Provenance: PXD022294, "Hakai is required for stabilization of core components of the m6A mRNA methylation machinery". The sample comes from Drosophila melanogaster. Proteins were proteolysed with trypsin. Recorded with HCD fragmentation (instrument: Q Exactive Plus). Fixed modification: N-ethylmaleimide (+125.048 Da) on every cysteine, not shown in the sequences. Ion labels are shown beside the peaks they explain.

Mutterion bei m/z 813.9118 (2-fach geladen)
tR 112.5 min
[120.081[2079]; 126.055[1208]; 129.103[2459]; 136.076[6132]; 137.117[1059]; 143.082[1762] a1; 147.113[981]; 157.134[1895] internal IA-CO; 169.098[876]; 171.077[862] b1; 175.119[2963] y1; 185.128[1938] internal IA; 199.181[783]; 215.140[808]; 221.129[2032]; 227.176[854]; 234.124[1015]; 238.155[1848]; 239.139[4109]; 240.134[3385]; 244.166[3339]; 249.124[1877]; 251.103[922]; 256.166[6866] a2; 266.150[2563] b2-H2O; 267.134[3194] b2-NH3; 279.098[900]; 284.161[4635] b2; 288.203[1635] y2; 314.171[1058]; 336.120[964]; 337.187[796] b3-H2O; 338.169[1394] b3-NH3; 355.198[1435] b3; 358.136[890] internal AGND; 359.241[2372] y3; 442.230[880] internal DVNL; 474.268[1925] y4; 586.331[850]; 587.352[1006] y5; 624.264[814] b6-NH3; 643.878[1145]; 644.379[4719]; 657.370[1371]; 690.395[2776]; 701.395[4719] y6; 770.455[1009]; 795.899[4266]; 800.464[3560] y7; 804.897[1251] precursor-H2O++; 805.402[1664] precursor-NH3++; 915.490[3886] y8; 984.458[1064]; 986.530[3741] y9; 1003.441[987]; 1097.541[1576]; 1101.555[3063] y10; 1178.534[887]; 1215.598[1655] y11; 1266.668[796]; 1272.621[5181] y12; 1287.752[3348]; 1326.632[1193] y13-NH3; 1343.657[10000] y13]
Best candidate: (+42.01)-QIAGNDADVNLDALR
Est. probability: 0.50
Neutral mass: 1625.809 Da